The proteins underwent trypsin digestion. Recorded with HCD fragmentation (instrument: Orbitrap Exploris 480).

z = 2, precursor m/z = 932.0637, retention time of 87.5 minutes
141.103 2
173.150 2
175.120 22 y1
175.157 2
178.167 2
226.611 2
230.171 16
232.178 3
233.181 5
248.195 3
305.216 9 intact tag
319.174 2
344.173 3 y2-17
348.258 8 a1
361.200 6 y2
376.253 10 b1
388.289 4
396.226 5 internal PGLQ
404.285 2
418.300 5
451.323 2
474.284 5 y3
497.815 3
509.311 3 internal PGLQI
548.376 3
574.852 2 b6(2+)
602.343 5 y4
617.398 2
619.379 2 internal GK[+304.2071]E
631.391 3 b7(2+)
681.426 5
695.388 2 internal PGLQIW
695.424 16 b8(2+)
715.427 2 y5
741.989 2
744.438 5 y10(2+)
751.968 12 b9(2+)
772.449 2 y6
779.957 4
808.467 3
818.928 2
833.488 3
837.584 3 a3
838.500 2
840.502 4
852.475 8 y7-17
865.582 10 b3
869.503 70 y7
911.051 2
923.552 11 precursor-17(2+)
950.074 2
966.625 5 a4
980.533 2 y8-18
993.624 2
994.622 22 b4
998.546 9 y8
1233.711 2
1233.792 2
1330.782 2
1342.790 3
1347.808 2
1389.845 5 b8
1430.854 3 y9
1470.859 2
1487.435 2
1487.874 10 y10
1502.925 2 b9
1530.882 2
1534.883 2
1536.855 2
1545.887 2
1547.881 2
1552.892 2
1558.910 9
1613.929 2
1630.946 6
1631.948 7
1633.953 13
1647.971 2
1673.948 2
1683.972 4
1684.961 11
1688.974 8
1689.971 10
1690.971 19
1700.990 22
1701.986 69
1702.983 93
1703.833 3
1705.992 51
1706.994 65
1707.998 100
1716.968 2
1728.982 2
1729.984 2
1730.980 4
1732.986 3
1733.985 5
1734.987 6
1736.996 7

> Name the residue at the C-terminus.
Arginine, i.e. R.

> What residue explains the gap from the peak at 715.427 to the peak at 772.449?
The observed gap, 57.022, agrees with the residue mass of glycine (G), 57.021.

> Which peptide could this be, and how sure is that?
- [+304.2071]-AGK[+304.2071]EPGLQIWR - confident, 99%

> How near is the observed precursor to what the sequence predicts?
Calculated m/z 932.0585 implies an error of +5.6 ppm.

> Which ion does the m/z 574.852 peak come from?
The ion at m/z 574.852 is b6(2+), corresponding to the first 6 residues (AGKEPG), charge 2+.

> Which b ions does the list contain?
b1, b3, b4, b6, b7, b8 and b9.

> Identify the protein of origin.
Gelsolin (Gsn, P13020), residues 60 to 70 (shared; other genes: 1).